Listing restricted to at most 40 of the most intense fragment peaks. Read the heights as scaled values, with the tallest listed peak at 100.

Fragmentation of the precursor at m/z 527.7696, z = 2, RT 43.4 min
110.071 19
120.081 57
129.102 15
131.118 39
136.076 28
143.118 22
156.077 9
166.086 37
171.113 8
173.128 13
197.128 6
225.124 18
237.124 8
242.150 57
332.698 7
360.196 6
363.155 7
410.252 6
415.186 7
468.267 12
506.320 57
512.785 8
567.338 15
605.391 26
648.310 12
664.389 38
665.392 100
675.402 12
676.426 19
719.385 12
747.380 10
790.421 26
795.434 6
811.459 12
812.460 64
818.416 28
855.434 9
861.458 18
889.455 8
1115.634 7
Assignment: AQYREVAAF
Reliability: high
Modified residues: none | Molecular formula: C48H71N13O14 | Calculated monoisotopic mass: 1053.5243 Da | Share of listed intensity explained: 29% | Bond coverage: 5 of 8 | From protein: ATP synthase F(1) complex subunit alpha, mitochondrial (ATP5F1A, P25705) | Protein positions: 438-446 | Organism: Homo sapiens
Assignments:
120.081: Imm-F
136.076: Imm-Y
166.086: y1
237.124: y2
648.310: b5
719.385: a6
747.380: b6
790.421: a7
818.416: b7
855.434: y7
861.458: a8
889.455: b8
Probable second peptide in the scan: LQFPVGRVH (2+), giving y1 156.077, b2 242.150, y4 468.267, y5 567.338, y6 664.389, y7 811.459

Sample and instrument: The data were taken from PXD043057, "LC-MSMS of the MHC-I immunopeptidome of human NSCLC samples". Species sampled: Homo sapiens. Sample conditions: material: lung tumor tissue; clinical group: non-small cell lung carcinoma; extract: MHC class I immunoprecipitation (W6/32), eluted peptides. Undigested sample; no protease applied. Recorded on orbitrap.